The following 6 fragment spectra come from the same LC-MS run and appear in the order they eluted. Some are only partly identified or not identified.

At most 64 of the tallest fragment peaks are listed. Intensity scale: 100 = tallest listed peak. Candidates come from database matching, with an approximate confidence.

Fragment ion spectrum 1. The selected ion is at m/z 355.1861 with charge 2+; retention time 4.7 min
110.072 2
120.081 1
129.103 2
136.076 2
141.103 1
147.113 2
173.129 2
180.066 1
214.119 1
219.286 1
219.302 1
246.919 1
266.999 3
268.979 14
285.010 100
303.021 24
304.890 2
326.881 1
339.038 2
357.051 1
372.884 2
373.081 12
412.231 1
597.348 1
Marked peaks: none
Sequences that fit: unassigned

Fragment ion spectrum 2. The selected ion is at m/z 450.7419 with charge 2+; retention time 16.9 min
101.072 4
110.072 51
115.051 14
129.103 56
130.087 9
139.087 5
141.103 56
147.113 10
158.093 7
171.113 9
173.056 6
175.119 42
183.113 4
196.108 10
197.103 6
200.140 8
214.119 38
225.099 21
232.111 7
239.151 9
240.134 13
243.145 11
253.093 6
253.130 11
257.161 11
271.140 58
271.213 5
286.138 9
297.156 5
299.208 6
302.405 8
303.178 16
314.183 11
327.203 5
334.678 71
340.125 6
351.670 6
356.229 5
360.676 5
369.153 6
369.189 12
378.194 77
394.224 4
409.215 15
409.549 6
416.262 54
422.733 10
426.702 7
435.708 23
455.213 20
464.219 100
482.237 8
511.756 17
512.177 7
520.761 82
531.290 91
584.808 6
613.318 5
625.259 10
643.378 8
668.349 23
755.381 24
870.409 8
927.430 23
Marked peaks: none
Sequences that fit: unknown

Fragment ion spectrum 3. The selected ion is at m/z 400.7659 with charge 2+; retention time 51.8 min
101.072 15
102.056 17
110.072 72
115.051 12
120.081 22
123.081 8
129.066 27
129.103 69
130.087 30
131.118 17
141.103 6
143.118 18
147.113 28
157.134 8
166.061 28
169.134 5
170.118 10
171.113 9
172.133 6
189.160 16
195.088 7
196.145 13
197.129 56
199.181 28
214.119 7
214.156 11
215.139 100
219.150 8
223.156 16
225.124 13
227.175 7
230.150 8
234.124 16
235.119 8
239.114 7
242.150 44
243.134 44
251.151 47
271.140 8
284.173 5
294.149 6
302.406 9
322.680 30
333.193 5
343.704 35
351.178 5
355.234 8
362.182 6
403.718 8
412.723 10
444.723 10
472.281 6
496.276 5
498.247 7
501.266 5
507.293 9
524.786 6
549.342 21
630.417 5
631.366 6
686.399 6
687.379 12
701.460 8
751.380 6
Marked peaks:
y1-H2O	129.103
y1-NH3	130.087
a2	143.118
y1	147.113
b2	171.113
y6	630.417
y7	701.460
Sequences that fit:
- VAGILTVK: long shot, 35%
- AGLISLVK: long shot, 5%
Another sequence also explains some of the peaks.

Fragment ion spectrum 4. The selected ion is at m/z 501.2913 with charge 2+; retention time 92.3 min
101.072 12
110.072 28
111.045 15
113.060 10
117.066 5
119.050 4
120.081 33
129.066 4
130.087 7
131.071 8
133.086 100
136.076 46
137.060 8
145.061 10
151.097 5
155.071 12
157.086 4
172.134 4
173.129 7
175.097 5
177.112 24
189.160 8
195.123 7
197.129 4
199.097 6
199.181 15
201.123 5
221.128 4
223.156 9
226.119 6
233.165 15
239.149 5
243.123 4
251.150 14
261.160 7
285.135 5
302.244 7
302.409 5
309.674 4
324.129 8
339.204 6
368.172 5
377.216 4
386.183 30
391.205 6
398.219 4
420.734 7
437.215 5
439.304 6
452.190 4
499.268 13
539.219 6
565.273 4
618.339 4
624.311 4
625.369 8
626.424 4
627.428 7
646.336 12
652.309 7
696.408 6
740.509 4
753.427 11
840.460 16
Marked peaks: none
Sequences that fit: no reliable match

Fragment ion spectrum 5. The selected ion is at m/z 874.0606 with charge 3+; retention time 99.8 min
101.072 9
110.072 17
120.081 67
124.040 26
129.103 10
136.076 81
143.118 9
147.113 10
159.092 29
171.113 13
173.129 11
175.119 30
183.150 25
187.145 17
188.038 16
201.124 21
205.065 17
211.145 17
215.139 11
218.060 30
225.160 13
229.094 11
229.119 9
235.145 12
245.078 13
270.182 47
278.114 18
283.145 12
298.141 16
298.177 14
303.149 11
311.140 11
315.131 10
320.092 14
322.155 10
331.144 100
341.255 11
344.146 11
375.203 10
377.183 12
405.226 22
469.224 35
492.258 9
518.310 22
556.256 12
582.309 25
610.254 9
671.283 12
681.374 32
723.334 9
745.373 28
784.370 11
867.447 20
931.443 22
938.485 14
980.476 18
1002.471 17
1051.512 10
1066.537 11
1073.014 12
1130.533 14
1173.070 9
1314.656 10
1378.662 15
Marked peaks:
immonium F	120.081
immonium Y	136.076
immonium W	159.092
y1	175.119
b2	205.065
y4-NH3(2+)	283.145
b3	320.092
y2	322.155
int(DEV)	344.146
int(NLF)	375.203
int(VYN)	377.183
y3-CH4SO	405.226
y3	469.224
y4-CH4SO	518.310
y4	582.309
y5-CH4SO	681.374
y5	745.373
Sequences that fit:
- GM(ox)DEVYNLFYVNNNWYIFM(ox)R: very likely, 90%
Calculated mass: 2619.1563 Da; Precursor mass error: +1.4 ppm; Backbone bonds with an ion: 7 of 19; Protein: Paired amphipathic helix protein Sin3a (SIN3A, Q96ST3)

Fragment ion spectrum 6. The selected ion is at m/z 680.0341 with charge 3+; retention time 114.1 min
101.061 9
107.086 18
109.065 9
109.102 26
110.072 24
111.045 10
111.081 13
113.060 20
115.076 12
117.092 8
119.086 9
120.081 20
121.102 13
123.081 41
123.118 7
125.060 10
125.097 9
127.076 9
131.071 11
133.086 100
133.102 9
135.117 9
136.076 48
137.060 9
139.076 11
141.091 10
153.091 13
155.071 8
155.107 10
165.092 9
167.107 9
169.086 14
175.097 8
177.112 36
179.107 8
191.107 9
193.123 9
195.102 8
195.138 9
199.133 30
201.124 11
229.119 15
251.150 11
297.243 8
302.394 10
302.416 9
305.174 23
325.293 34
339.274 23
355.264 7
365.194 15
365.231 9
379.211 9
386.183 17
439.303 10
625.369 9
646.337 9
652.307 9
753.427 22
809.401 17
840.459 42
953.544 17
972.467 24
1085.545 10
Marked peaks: none
Sequences that fit: no peptide assigned

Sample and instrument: Origin (species): Homo sapiens. Lysis in SDC buffer, reduction/alkylation, trypsin/LysC digestion; basic reversed-phase fractionation into 96 fractions concatenated into pools; K-ε-GG antibody diGly enrichment; nanoLC (50 cm C18) on Q Exactive HF-X, DDA Top12 HCD for library. Sample details: strain: U2OS; material: cells; treatment: MG132 (proteasome inhibitor); dose: 10 µM; time: 4 h; medium: DMEM with 10% fetal bovine serum; extract: diGly (K-ε-GG) antibody enrichment; fraction: pool P1. Cleavage enzyme: trypsin. Fragmentation mode: HCD.